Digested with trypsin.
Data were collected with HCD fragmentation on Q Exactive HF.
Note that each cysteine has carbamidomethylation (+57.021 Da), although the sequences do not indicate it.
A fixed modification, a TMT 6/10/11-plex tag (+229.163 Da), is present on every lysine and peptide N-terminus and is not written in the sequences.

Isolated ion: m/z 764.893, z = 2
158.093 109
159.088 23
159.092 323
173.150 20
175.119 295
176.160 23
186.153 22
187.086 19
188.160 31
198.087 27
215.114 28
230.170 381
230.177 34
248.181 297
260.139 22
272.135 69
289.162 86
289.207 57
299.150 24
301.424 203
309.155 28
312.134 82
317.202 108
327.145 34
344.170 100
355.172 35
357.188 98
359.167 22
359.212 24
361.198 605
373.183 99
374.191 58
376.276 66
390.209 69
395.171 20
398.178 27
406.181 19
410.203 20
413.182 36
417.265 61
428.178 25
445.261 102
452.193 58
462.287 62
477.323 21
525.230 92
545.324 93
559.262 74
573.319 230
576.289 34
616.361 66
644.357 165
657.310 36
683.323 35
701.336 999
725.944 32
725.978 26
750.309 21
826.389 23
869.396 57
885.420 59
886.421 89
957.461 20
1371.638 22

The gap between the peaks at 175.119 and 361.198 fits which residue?
A residue mass of 186.079, that of tryptophan (W), matches the observed gap of 186.079.

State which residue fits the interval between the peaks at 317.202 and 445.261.
The gap is 128.059, which matches glutamine (Q), residue mass 128.059.

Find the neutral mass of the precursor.
Mass (neutral) 1527.771 Da, computed as (m/z − 1.00728) × 2.

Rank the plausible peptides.
SQQAPPNTDWR
Confidence in the match: almost certain

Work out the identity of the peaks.
175.119 [y1] | 361.198 [y2] | 885.420 [y7] | 317.202 [b1] | 445.261 [b2] | 573.319 [b3] | 644.357 [b4] | 158.093 [y1-NH3] | 344.170 [y2-NH3] | 559.262 [y4-H2O] | 289.207 [a1] | 417.265 [a2] | 545.324 [a3] | 616.361 [a4] | 309.155 [internal PPN] | 410.203 [internal PPNT] | 428.178 [internal PNTD] | 525.230 [internal PPNTD] | 159.092 [imm(W)] | 230.170 [intact tag]

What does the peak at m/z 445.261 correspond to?
The ion b2 gives the peak at m/z 445.261; it corresponds to the first 2 residues (SQ), charge 1+.

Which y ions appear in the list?
y1, y2 and y7.

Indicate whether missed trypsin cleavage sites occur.
Count: 0.

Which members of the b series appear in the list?
b1, b2, b3 and b4.